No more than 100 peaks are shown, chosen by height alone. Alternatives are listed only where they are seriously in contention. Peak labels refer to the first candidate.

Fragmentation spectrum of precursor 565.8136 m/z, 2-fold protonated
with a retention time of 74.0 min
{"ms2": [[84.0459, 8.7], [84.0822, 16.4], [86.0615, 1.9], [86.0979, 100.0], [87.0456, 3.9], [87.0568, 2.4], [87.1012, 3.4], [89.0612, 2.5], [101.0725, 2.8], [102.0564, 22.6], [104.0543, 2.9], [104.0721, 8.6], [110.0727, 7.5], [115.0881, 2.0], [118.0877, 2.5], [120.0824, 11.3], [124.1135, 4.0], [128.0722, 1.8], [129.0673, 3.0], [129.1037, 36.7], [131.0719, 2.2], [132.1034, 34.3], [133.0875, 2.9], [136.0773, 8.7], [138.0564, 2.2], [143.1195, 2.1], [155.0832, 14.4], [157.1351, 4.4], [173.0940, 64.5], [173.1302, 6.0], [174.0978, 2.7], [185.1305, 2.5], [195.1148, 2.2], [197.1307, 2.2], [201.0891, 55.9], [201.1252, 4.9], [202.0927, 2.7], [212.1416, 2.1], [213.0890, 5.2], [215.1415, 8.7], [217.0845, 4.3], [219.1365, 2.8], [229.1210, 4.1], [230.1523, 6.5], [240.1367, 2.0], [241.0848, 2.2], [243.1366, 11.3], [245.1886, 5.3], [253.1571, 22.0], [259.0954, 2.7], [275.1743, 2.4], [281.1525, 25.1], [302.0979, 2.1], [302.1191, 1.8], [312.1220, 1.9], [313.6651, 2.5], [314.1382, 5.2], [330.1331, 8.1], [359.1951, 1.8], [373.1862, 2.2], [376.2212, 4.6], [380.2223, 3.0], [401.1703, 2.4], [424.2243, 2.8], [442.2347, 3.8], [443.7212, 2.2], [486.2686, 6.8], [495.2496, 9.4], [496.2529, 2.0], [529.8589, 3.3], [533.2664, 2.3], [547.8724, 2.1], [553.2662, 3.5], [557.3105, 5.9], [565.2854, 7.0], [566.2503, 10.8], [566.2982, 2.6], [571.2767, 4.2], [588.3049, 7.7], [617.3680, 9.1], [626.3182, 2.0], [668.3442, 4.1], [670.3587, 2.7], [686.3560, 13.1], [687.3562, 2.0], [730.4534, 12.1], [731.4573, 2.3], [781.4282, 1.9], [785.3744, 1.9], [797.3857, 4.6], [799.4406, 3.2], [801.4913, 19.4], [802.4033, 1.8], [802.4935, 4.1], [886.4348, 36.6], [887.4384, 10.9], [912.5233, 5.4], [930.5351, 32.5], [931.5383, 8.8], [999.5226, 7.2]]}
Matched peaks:
ion	m/z
imm. E-18	84.0459
imm. L/I	86.0979
imm. L/I+i	87.1012
imm. E	102.0564
y1	132.1034
internal AL-28	157.1351
a2	173.0940
a2+i	174.0978
internal AL	185.1305
b2	201.0891
internal DI-28	201.1252
b2+i	202.0927
internal TD	217.0845
internal DI	229.1210
internal EE-18	241.0848
y2	245.1886
internal EE	259.0954
b3-18	312.1220
b3	330.1331
internal RTD	373.1862
b4	401.1703
b8^2	443.7212
internal LRTD	486.2686
y5	617.3680
b6	670.3587
y6	730.4534
y6+i	731.4573
y7	801.4913
y7+i	802.4935
b8	886.4348
b8+i	887.4384
y8-18	912.5233
y8	930.5351
y8+i	931.5383
b9	999.5226
Interpretation: AEEALRTDIL
Certainty: very strong
Modifications: none; Mass error: +13.0 ppm; Explained intensity: 58%; From protein: F-box/SPRY domain-containing protein 1 (FBXO45, P0C2W1); Residues: 88-97; Measured neutral mass: 1129.613 Da; Stretches of unproven order: A1-E2, T7-D8

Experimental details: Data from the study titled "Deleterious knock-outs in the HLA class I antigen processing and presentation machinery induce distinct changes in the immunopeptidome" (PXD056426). Sample species: Homo sapiens. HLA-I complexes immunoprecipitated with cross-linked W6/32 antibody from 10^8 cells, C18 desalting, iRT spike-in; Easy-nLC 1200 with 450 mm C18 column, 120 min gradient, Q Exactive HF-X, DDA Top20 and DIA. The sample: strain: HAP1; material: cultured cells; extract: HLA class I immunopeptides (W6/32 immunoprecipitation). Peptides analyzed as is, no protease digest. Ion dissociation was performed by HCD.